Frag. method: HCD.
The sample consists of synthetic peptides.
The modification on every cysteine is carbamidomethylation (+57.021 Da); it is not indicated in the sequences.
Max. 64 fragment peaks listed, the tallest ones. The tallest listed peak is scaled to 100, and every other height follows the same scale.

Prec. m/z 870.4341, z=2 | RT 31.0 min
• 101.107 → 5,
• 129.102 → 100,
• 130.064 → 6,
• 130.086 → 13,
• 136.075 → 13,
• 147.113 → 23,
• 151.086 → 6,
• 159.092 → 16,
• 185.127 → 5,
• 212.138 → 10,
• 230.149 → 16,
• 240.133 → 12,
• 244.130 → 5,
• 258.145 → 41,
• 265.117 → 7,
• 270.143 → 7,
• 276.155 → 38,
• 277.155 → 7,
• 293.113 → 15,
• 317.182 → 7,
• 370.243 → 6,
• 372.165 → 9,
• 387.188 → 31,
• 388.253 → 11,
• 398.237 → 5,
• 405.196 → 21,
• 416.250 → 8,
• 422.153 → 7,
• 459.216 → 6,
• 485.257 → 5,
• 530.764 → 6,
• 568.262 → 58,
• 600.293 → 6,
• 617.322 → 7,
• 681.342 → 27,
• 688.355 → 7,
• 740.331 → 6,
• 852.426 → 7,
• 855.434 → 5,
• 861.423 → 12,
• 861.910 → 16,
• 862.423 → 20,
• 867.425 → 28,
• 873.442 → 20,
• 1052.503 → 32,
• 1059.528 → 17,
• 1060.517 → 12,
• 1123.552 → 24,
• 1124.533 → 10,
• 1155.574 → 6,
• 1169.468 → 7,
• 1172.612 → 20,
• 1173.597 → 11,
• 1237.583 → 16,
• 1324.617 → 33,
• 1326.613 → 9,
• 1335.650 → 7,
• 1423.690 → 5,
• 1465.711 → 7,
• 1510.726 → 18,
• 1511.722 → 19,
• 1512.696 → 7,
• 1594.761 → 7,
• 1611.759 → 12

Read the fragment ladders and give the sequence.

With a charge of 2+, the precursor at m/z 870.4341 amounts to 1738.854 Da as a neutral molecule.

y series, read from the C-terminus, starting from water plus a proton (19.018):
y1 147.113: +128.095 = K
y2 276.155: +129.042 = E
y3 405.196: +129.041 = E
y4 568.262: +163.066 = Y
y5 681.342: +113.080 = L/I
y6 867.425: +186.083 = W
y8 1052.503: +185.078 = a mass that would fit A + N, or G + Q
y9 1123.552: +71.049 = A
y10 1237.583: +114.031 = N
y11 1324.617: +87.034 = S
y12 1423.690: +99.073 = V
y13 1510.726: +87.036 = S
y14 1611.759: +101.033 = T
End of the y ladder to MH+: 128.10 = K

The b-ion series, read from the N-terminus, with a start of 1.007 (one proton):
b2 230.149: +229.142 = a mass that would fit K + T
b3 317.182: +87.033 = S
b4 416.250: +99.068 = V
b6 617.322: +201.072 = a mass that would fit N + S
b7 688.355: +71.033 = A
b9 873.442: +185.087 = a mass that would fit A + N, or G + Q
b10 1059.528: +186.086 = W
b11 1172.612: +113.084 = L/I

Reading, N- to C-terminus: KTSVSNA{185.087}WLYEEK (unresolved stretches are given as masses). L = Leu or Ile.

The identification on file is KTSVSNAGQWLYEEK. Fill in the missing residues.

185.087 Da is GQ, whose residues add up to 185.080.
Whole peptide: calculated 1738.853 Da, measured 1738.854.

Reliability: confident
Annotated peaks:
* 147.113 = y1
* 276.155 = y2
* 405.196 = y3
* 568.262 = y4
* 681.342 = y5
* 867.425 = y6
* 1052.503 = y8
* 1123.552 = y9
* 1237.583 = y10
* 1324.617 = y11
* 1423.690 = y12
* 1510.726 = y13
* 1611.759 = y14
* 230.149 = b2
* 317.182 = b3
* 416.250 = b4
* 617.322 = b6
* 688.355 = b7
* 873.442 = b9
* 1059.528 = b10
* 1172.612 = b11
* 1335.650 = b12
* 129.102 = y1-H2O
* 130.086 = y1-NH3
* 258.145 = y2-H2O
* 387.188 = y3-H2O
* 1594.761 = y14-NH3
* 212.138 = b2-H2O
* 398.237 = b4-H2O
* 600.293 = b6-NH3
* 855.434 = b9-H2O
* 1155.574 = b11-NH3
* 101.107 = a1
* 388.253 = a4
* 861.423 = p-H2O++
* 861.910 = p-NH3++
* 265.117 = int. YE-CO
* 277.155 = int. LY
* 293.113 = int. YE
* 372.165 = int. GQW
* 422.153 = int. YEE
* 136.075 = imm(Y)
* 159.092 = imm(W)
* 1511.722 = y13 isotope